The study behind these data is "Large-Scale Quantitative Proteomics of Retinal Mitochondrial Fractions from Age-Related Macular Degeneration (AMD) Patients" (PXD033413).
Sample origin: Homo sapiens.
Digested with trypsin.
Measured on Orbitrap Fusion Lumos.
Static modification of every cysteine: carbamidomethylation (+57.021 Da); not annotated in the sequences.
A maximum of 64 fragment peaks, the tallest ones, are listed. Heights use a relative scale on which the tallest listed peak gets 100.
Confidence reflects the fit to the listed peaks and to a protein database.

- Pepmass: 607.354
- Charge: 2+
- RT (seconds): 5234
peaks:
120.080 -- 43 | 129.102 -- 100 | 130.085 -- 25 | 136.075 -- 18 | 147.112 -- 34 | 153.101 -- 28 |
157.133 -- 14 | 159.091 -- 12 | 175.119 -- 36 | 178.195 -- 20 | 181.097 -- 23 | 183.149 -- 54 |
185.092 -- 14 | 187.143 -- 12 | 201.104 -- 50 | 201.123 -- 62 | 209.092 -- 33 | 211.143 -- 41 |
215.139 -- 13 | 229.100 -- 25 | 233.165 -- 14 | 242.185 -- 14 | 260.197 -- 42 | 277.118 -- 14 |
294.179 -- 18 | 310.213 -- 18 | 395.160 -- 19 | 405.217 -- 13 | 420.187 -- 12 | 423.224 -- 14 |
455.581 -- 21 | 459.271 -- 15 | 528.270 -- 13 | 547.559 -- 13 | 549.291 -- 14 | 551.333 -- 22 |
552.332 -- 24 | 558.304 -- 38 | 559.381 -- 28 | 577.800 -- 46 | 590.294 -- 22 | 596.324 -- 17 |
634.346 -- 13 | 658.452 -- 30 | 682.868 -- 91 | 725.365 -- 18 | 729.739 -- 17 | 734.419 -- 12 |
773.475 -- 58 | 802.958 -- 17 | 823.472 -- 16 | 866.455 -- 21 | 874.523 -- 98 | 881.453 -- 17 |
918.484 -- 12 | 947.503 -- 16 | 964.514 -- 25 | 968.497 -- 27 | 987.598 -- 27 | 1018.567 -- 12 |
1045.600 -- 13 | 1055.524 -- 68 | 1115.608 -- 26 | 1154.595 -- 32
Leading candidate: EPITDVSVIIK
Conf.: 99%
Mods: none
Formula: C55H96N12O18
Monoisotopic mass: 1212.6966 Da
Cleavages seen: 7 of 10
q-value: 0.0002
Source protein: C-myc promoter-binding protein (DENND4A, Q7Z401)
Position in protein: 43-53
Measured neutral mass: 1212.693 Da
Order not fixed by the main ion series: E1-P2, S7-I9
Peak annotations: {"129.10": "y1-H2O", "130.09": "y1-NH3", "147.11": "y1", "209.09": "b2-H2O", "242.19": "y2-H2O", "260.20": "y2", "423.22": "b4-H2O", "559.38": "y5", "658.45": "y6", "773.48": "y7", "874.52": "y8", "987.60": "y9"}